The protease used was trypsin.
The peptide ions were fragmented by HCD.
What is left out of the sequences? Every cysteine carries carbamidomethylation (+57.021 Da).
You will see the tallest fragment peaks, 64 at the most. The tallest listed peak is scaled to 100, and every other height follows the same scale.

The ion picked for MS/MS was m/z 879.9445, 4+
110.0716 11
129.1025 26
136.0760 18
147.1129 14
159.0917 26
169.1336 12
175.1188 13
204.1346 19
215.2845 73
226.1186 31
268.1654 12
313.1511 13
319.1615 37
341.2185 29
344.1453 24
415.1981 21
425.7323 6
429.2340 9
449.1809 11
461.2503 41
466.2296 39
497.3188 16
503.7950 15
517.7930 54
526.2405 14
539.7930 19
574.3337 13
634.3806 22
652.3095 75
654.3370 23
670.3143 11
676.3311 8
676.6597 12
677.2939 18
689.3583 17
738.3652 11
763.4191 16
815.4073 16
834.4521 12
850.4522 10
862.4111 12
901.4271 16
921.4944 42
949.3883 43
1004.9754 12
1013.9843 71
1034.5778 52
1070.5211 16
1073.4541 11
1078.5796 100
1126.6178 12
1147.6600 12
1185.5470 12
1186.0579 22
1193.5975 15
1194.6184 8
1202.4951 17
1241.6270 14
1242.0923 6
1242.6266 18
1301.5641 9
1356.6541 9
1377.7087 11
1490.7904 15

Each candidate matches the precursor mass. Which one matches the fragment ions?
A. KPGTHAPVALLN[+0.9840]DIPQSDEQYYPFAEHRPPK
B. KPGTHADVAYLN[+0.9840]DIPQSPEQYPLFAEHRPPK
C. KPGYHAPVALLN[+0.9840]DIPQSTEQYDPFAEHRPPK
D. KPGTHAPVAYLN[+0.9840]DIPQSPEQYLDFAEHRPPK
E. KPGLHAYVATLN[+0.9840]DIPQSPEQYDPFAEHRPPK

KPGYHAPVALLN[+0.9840]DIPQSTEQYDPFAEHRPPK, listed as C.

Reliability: 0.95
What each peak is: imm(H) (110.0716) | y_1-H2O (129.1025) | imm(Y) (136.0760) | y_1 (147.1129) | internal PQ (226.1186) | internal APV (268.1654) | internal PQS (313.1511) | b_6-NH3^2+ (319.1615) | y_3 (341.2185) | internal LN[+0.9840]D (344.1453) | b_8^2+ (425.7323) | b_9^2+ (461.2503) | y_4 (497.3188) | b_10^2+ (517.7930) | internal PGYHA (526.2405) | y_9^2+ (539.7930) | b_11^2+ (574.3337) | y_5 (634.3806) | b_6 (654.3370) | y_11-NH3^2+ (670.3143) | y_17^3+ (676.3311) | y_17^3+ M+1 (676.6597) | b_13^2+ (689.3583) | internal PFAEHR (738.3652) | y_6 (763.4191) | y_7 (834.4521) | b_8 (850.4522) | y_15^2+ (901.4271) | b_9 (921.4944) | y_17-H2O^2+ (1004.9754) | y_17^2+ (1013.9843) | b_10 (1034.5778) | y_18^2+ (1070.5211) | y_9 (1078.5796) | b_11 (1147.6600) | y_20^2+ (1185.5470) | y_20^2+ M+1 (1186.0579) | y_10 (1193.5975) | y_21^2+ (1242.0923) | y_11 (1356.6541) | b_13 (1377.7087) | b_14 (1490.7904)